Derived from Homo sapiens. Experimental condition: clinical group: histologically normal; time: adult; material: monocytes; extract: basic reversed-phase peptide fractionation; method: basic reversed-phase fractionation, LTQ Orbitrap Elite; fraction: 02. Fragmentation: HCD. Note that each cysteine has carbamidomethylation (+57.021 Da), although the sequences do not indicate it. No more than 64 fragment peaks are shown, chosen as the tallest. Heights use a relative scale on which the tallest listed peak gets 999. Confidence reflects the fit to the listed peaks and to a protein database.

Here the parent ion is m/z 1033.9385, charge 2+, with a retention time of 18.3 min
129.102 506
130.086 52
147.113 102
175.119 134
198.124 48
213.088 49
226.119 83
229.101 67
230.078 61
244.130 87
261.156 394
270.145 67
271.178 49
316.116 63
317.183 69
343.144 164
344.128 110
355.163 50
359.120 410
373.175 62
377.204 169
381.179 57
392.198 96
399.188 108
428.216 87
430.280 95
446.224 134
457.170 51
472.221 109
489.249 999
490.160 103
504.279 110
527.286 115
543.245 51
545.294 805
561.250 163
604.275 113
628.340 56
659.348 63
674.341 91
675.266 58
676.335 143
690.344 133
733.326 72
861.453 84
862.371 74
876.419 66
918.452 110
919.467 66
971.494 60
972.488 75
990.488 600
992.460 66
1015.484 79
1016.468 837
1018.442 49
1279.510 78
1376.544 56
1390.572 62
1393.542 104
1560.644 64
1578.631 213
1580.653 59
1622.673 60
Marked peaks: y1-H2O 129.102 | y1-NH3 130.086 | y1 147.113 | y2-NH3 244.130 | y2 261.156 | b3 317.183 | internal PMN 343.144 | internal DPM 344.128 | internal KED-H2O 355.163 | internal KED 373.175 | y3 392.198 | b4-H2O 428.216 | b4 446.224 | y4-NH3 472.221 | y4 489.249 | b5-H2O 543.245 | b5 561.250 | y5 604.275 | b6 674.341 | y6 733.326 | y7 862.371 | y10 1279.510 | y11 1393.542 | b13 1578.631
Candidate peptides:
#1 TSKEDLNCQEEEDPMNK: 99%
Mods: only the fixed ones
Error: +2.7 ppm
Backbone bonds with an ion: 12 of 16
Source protein: Eukaryotic translation initiation factor 3 subunit G (EIF3G, O75821)